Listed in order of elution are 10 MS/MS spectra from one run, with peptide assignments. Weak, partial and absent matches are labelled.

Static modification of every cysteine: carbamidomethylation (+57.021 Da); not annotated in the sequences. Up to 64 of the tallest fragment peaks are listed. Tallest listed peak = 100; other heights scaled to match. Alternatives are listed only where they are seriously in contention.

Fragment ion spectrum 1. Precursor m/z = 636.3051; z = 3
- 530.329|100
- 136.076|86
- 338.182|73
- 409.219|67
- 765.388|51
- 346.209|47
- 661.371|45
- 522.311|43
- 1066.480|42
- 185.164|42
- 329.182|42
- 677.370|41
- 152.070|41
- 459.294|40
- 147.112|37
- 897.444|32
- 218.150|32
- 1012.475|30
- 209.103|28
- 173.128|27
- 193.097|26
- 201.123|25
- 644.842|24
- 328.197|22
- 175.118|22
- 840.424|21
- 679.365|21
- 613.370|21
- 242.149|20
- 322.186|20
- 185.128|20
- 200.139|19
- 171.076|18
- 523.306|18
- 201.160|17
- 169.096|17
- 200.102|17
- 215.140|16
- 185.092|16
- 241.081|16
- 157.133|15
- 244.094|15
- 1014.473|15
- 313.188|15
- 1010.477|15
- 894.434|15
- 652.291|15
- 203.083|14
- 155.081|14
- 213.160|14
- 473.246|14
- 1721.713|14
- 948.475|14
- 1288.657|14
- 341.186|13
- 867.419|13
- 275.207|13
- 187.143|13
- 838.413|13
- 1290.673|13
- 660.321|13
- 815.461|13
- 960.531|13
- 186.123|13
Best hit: TVHAINEEDGYM(ox)ALQAK picked at isotope +1 (0.99)
Bond coverage: 13 of 16 | Species: Pseudoramibacter alactolyticus
Peak identities: 147.11 y1 | 218.15 y2 | 346.21 y3 | 459.29 y4 | 530.33 y5 | 677.37 y6 | 840.42 y7 | 897.44 y8 | 1012.48 y9 | 201.12 b2 | 338.18 b3 | 409.22 b4 | 765.39 b7 | 894.43 b8 | 1066.48 b10 | 200.14 y2-H2O | 328.20 y3-H2O | 329.18 y3-NH3 | 613.37 y6-CH4SO | 948.48 y9-CH4SO | 173.13 a2 | 157.13 int AI-CO | 185.13 int AI | 200.10 int QA | 209.10 int HA | 242.15 int LQ | 244.09 int NE | 313.19 int ALQ | 322.19 int HAI | 136.08 imm Y

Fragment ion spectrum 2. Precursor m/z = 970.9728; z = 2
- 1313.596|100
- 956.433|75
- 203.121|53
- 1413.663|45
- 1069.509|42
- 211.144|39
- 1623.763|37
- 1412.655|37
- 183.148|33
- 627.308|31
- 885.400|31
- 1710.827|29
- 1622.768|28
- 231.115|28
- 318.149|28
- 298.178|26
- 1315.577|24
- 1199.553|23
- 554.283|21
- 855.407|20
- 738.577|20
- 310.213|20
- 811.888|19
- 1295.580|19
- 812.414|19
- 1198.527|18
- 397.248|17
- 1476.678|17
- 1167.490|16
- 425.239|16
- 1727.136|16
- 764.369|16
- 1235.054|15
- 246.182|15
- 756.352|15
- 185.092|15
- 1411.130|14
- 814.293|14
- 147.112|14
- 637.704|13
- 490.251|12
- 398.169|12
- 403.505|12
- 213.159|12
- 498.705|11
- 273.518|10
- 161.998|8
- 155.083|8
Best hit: MVSPLVDEIAEEHDEVK picked at isotope +1 (0.99)
Bond coverage: 12 of 16 | Species: Pseudoramibacter alactolyticus
Peak identities: 147.11 y1 | 246.18 y2 | 490.25 y4 | 627.31 y5 | 756.35 y6 | 885.40 y7 | 956.43 y8 | 1069.51 y9 | 1313.60 y11 | 1412.66 y12 | 1622.77 y14 | 811.89 y14^2 | 855.41 y15^2 | 231.12 b2 | 318.15 b3 | 1295.58 y11-H2O | 203.12 a2 | 183.15 int PL-CO | 185.09 int SP | 211.14 int PL | 213.16 int LV | 298.18 int SPL | 310.21 int PLV | 425.24 int PLVD | 554.28 int PLVDE | 1413.66 y12+i | 1623.76 y14+i

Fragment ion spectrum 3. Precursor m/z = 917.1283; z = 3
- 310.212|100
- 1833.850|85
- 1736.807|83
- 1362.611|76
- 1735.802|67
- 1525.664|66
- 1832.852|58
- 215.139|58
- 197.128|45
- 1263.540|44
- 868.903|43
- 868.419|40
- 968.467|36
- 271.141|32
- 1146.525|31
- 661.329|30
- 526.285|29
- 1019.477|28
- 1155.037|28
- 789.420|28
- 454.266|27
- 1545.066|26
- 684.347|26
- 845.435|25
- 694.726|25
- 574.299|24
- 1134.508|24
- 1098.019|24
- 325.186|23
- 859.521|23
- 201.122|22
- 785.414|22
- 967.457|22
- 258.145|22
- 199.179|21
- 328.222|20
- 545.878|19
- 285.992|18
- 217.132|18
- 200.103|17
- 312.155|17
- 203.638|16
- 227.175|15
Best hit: LTILDTSATPPIYVEDDDKSGENVR picked at isotope +1 (0.99)
Bond coverage: 13 of 24 | Species: Pseudoramibacter alactolyticus
Peak identities: 574.30 y5 | 661.33 y6 | 789.42 y7 | 1019.48 y9 | 1134.51 y10 | 1263.54 y11 | 1362.61 y12 | 1525.66 y13 | 1735.80 y15 | 868.42 y15^2 | 1832.85 y16 | 967.46 y17^2 | 215.14 b2 | 328.22 b3 | 197.13 b2-H2O | 310.21 b3-H2O | 199.18 int IL-CO | 227.18 int IL | 1736.81 y15+i | 1833.85 y16+i

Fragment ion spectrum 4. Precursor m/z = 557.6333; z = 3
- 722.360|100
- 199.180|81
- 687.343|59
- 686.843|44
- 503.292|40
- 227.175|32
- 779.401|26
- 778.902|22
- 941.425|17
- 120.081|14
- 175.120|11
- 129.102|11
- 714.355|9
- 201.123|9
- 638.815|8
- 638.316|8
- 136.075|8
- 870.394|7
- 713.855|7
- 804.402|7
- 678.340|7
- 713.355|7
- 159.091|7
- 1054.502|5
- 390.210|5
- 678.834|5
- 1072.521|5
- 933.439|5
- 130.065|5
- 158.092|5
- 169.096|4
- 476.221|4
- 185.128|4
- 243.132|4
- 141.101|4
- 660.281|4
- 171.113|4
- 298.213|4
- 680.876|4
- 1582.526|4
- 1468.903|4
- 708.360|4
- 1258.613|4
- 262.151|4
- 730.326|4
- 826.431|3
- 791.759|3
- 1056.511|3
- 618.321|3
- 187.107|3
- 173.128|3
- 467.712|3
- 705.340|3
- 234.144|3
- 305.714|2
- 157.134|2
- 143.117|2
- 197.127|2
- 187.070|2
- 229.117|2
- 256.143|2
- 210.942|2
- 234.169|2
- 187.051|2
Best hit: IIAPWREWDLQSR picked at isotope +1 (0.99)
Bond coverage: 11 of 12 | Species: Pseudoramibacter alactolyticus
Peak identities: 175.12 y1 | 262.15 y2 | 390.21 y3 | 503.29 y4 | 618.32 y5 | 804.40 y6 | 933.44 y7 | 638.32 y9^2 | 686.84 y10^2 | 722.36 y11^2 | 778.90 y12^2 | 227.18 b2 | 298.21 b3 | 158.09 y1-NH3 | 1072.52 y8-NH3 | 713.36 y11-H2O^2 | 713.86 y11-NH3^2 | 199.18 a2 | 141.10 int AP-CO | 157.13 int IA-CO | 169.10 int AP | 185.13 int IA | 201.12 int DL-CO | 229.12 int DL | 870.39 int PWREWD | 159.09 imm W | 638.82 y9^2+i | 687.34 y10^2+i | 714.36 y11-NH3^2+i | 779.40 y12^2+i

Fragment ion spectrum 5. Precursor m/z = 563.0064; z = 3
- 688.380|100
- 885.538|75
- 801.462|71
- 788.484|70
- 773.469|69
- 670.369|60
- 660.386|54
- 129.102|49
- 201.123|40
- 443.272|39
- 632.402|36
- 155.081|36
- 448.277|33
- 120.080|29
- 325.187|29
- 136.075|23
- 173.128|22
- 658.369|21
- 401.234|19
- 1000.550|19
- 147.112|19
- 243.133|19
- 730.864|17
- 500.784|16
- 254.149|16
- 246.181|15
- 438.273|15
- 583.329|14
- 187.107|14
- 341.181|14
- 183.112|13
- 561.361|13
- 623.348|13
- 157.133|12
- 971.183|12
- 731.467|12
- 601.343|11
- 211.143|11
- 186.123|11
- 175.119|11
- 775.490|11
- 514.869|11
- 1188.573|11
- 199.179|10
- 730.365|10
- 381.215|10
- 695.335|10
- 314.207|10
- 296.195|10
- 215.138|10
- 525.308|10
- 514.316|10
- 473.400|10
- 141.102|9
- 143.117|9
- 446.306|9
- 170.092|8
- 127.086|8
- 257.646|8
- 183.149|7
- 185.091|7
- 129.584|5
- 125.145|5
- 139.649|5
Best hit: RIMLSSLPGVAITTVK picked at isotope +1 (0.99)
Bond coverage: 12 of 15 | Species: Pseudoramibacter alactolyticus
Peak identities: 147.11 y1 | 246.18 y2 | 448.28 y4 | 561.36 y5 | 632.40 y6 | 731.47 y7 | 788.48 y8 | 885.54 y9 | 443.27 y9^2 | 401.23 b3 | 201.12 b3^2 | 514.32 b4 | 601.34 b5 | 688.38 b6 | 801.46 b7 | 129.10 y1-H2O | 127.09 b2-NH3^2 | 583.33 b5-H2O | 670.37 b6-H2O | 660.39 a6 | 773.47 a7 | 155.08 int PG | 183.15 int LP-CO | 211.14 int LP | 215.14 int IT | 254.15 int PGV | 325.19 int PGVA | 438.27 int PGVAI

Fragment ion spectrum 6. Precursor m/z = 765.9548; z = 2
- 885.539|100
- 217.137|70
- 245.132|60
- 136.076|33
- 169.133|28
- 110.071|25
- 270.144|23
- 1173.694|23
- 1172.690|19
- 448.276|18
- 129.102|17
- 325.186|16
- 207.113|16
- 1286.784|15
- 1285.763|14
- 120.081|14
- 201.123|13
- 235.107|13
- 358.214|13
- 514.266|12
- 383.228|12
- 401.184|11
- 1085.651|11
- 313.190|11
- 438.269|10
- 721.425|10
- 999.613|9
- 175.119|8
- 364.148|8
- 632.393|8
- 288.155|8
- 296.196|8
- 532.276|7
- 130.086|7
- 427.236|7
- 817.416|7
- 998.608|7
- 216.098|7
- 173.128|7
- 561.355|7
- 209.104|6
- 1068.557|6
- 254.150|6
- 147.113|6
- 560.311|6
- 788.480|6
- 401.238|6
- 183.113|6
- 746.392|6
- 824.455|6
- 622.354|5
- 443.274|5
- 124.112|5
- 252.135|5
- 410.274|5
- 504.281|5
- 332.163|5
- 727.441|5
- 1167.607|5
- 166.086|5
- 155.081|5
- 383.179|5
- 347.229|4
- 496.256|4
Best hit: IMLSSLPGVAITTVK picked at isotope +1 (0.99)
Bond coverage: 11 of 14 | Species: Pseudoramibacter alactolyticus
Peak identities: 147.11 y1 | 347.23 y3 | 448.28 y4 | 561.36 y5 | 632.39 y6 | 788.48 y8 | 885.54 y9 | 443.27 y9^2 | 998.61 y10 | 1085.65 y11 | 1172.69 y12 | 1285.76 y13 | 245.13 b2 | 358.21 b3 | 532.28 b5 | 129.10 y1-H2O | 130.09 y1-NH3 | 427.24 b4-H2O | 514.27 b5-H2O | 217.14 a2 | 504.28 a5 | 155.08 int PG | 173.13 int LS-CO | 183.11 int LS-H2O | 201.12 int LS | 254.15 int PGV | 270.14 int LSS-H2O | 288.16 int LSS | 325.19 int PGVA | 332.16 int MLS | 401.24 int LSSL | 438.27 int PGVAI | 999.61 y10+i | 1173.69 y12+i

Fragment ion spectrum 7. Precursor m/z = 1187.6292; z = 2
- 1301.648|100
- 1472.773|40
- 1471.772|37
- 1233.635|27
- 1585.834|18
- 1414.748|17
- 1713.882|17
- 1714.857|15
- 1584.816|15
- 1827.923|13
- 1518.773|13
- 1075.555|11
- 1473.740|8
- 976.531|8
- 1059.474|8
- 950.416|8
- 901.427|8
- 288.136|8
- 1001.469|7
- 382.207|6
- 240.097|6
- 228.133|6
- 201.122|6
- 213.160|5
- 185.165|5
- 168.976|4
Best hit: FSAAGLLELGIPETGIWVSQER picked at isotope +1 (0.90)
Bond coverage: 6 of 21 | Species: Pseudoramibacter alactolyticus
Peak identities: 1075.56 y9 | 1301.65 y11 | 1414.75 y12 | 1471.77 y13 | 1584.82 y14 | 1713.88 y15 | 288.14 b3-H2O | 1472.77 y13+i

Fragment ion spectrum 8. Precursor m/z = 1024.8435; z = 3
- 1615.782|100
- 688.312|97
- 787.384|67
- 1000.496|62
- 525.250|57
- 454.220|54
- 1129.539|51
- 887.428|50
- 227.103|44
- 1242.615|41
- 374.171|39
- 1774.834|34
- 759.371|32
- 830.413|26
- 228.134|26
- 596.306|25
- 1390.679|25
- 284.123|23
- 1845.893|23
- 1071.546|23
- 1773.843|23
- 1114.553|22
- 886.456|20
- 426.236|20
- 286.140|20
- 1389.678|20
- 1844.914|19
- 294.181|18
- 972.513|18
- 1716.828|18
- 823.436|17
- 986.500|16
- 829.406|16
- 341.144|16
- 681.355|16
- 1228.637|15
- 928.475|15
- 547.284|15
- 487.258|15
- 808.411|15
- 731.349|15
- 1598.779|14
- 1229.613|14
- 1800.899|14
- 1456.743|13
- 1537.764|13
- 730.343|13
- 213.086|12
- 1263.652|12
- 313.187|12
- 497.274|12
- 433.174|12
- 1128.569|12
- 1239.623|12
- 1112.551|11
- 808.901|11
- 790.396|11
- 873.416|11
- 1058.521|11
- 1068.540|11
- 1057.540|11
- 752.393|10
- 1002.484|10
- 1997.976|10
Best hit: NIPDAGIAAYAGIAGTPEFLENVVYACFK picked at isotope +1 (0.99)
Bond coverage: 21 of 28 | Species: Pseudoramibacter alactolyticus
Peak identities: 294.18 y2 | 454.22 y3 | 525.25 y4 | 688.31 y5 | 787.38 y6 | 886.46 y7 | 1000.50 y8 | 1129.54 y9 | 1242.62 y10 | 1389.68 y11 | 1615.78 y13 | 808.41 y13^2 | 1716.83 y14 | 1773.84 y15 | 887.43 y15^2 | 1844.91 y16 | 228.13 b2 | 681.36 b7 | 752.39 b8 | 823.44 b9 | 986.50 b10 | 1057.54 b11 | 1114.55 b12 | 1456.74 b16 | 1598.78 y13-NH3 | 1997.98 y18-NH3 | 213.09 int PD | 227.10 int PE | 284.12 int PDA | 313.19 int NVV | 341.14 int PDAG | 374.17 int PEF | 487.26 int PEFL | 730.34 int PEFLEN | 731.35 int PEFLEN+i | 1390.68 y11+i | 1774.83 y15+i

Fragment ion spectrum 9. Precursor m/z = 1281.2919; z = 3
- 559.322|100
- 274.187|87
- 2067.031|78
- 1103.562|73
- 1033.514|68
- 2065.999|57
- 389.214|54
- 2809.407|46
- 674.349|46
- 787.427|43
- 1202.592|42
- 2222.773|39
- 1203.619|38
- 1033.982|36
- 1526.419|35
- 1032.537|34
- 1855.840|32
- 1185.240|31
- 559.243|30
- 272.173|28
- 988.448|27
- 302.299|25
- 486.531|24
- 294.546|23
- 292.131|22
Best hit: LTFDNNYFNALYQGIPIGGYTQM(ox)VANMLDGIDVR picked at isotope +2 (0.50)
Peak identities: 274.19 y2 | 389.21 y3 | 559.32 y5 | 674.35 y6 | 787.43 y7 | 1103.56 y10 | 1855.84 y17 | 2066.00 y19 | 1033.51 y19^2 | 292.13 int YQ

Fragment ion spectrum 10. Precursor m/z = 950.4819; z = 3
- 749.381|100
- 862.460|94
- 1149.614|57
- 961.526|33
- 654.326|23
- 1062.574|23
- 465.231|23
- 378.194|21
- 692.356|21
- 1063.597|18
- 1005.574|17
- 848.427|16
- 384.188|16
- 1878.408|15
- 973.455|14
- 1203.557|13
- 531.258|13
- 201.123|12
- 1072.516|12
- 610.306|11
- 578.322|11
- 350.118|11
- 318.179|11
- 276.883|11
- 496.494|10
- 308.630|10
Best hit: VAFPATNFGPSFAMM(ox)LSTVIGNISSSGK picked at isotope +2 (0.45) or VAFPATNFGPSFAM(ox)MLSTVIGNISSSGK picked at isotope +2 (0.40)
The fragments leave the site open.
Species: Pseudoramibacter alactolyticus
Peak identities, assuming the first: 378.19 y4 | 465.23 y5 | 578.32 y6 | 692.36 y7 | 749.38 y8 | 862.46 y9 | 961.53 y10 | 1062.57 y11 | 1149.61 y12 | 318.18 b3 | 848.43 b8 | 1072.52 b11-NH3 | 201.12 int LS | 350.12 int AMM(ox) | 384.19 int PATN | 531.26 int PATNF

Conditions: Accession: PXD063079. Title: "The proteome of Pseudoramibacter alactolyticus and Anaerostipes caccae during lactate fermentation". Species listed for the study: Anaerostipes caccae and Pseudoramibacter alactolyticus. Proteomics of the chain-elongating bacteria Pseudoramibacter alactolyticus and Anaerostipes caccae grown on lactate with added acetate. For P. alactolyticus, the effect of leaving out acetate on the soluble proteome was also tested by comparing cultures grown on lactate with and without acetate. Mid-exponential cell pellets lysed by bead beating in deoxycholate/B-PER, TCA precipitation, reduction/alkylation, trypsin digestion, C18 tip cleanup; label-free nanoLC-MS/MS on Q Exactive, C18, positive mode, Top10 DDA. Conditions of this sample: material: cells; time: mid-exponential phase. Proteolytic enzyme: trypsin. Data were collected with HCD fragmentation on Q Exactive.